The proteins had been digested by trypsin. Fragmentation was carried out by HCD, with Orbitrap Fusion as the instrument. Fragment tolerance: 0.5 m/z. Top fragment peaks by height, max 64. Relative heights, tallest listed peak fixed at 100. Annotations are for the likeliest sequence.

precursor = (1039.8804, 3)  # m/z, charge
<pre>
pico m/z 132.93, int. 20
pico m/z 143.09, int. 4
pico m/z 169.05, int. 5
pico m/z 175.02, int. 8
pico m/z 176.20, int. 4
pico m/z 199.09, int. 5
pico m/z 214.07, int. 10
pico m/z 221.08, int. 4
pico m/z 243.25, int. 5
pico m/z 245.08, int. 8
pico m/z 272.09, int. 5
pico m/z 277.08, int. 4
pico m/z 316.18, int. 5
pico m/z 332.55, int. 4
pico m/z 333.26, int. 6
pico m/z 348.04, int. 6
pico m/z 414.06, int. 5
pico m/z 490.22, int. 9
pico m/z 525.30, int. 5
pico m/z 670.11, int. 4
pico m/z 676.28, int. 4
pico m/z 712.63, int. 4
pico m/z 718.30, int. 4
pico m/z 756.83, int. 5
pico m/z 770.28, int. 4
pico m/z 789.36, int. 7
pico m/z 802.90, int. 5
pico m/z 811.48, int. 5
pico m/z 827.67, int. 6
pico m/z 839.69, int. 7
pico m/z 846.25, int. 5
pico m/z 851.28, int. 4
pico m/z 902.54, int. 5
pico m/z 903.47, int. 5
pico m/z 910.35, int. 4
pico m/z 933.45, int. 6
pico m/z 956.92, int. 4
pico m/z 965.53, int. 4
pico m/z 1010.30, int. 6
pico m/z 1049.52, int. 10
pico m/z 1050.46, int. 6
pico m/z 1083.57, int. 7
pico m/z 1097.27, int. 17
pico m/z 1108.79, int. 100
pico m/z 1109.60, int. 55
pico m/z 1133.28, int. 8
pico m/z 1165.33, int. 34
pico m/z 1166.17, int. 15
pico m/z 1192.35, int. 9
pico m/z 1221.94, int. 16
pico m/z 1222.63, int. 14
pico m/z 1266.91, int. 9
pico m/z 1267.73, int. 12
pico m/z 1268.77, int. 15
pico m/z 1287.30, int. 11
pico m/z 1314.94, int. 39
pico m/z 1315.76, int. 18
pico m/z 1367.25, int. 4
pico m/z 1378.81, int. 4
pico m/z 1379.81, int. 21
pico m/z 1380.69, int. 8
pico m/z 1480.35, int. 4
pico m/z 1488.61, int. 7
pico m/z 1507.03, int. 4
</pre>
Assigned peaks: 143.09 = b2, 175.02 = y1, 214.07 = b3, 490.22 = b5, 525.30 = y9^2+, 676.28 = b7, 789.36 = b8, 802.90 = y14^2+, 902.54 = b9, 1049.52 = y9, 1050.46 = y9 iso1, 1083.57 = b21^2+, 1108.79 = y20^2+, 1165.33 = y21^2+, 1221.94 = y22^2+, 1314.94 = y24^2+
Call: AAAFEGELIPASQ(deam)IDRLATLPTYEEAIAR (prob. 0.55)
Neutral mass: 3116.619 Da